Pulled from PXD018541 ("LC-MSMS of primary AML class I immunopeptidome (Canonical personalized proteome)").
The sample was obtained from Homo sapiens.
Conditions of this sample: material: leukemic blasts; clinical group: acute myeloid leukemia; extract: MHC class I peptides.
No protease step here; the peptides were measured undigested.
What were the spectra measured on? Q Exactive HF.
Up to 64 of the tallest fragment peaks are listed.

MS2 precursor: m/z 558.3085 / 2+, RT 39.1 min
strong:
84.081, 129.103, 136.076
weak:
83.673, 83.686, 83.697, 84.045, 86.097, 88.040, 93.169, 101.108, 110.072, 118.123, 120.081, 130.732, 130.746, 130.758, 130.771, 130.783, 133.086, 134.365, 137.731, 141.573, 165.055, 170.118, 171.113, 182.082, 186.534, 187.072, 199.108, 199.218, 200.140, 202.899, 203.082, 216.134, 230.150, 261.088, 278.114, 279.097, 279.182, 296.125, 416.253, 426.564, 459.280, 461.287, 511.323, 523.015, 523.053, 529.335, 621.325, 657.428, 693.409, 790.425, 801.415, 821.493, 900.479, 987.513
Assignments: 84.081 imm. K-NH3 | 136.076 imm. Y | 86.097 imm. L/I | 987.513 y8 | 801.415 y6 | 182.082 y1 | 900.479 y7 | 101.108 a1 | 416.253 b4 | 279.097 y2-NH3 | 278.114 y2-H2O | 296.125 y2 | 216.134 b2 | 657.428 b6 | 199.108 b2-NH3
Top candidate: KSVTKIYNY
Match confidence: 98%
Mods: none | Theoretical neutral mass: 1114.6023 Da | Precursor mass error: +0.2 ppm | Precursor neutral mass: 1114.602 Da | Order not fixed by the main ion series: K5-I6